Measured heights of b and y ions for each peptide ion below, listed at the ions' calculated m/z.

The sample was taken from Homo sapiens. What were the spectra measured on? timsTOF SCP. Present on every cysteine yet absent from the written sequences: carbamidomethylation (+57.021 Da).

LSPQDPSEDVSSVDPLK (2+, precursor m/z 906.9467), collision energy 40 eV
357.250 [1.000] y3
426.235 [0.892] b4
472.277 [0.843] y4
541.262 [0.921] b5
745.409 [0.177] y7
1088.547 [0.559] y10
1272.632 [0.529] y12

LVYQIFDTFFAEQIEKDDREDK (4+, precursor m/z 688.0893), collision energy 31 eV
262.140 [0.237] y2
331.659 [0.535] y5^2
376.223 [0.642] b3
504.282 [0.399] b4
517.741 [0.364] y8^2
617.366 [0.344] b5
662.310 [0.298] y5
702.834 [0.591] y11^2
738.352 [0.697] y12^2
764.434 [0.369] b6
777.337 [0.369] y6
811.886 [1.000] y13^2
879.461 [0.323] b7
885.421 [0.793] y14^2
935.945 [0.465] y15^2
993.458 [0.692] y16^2
1066.992 [0.515] y17^2
1123.534 [0.313] y18^2
1404.660 [0.323] y11

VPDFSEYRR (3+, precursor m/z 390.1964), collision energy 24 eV
247.645 [0.938] y3^2
331.220 [0.764] y2
429.217 [0.870] y6^2
486.730 [1.000] y7^2
494.283 [0.541] y3
535.257 [0.969] y8^2
623.326 [0.478] y4
710.358 [0.435] y5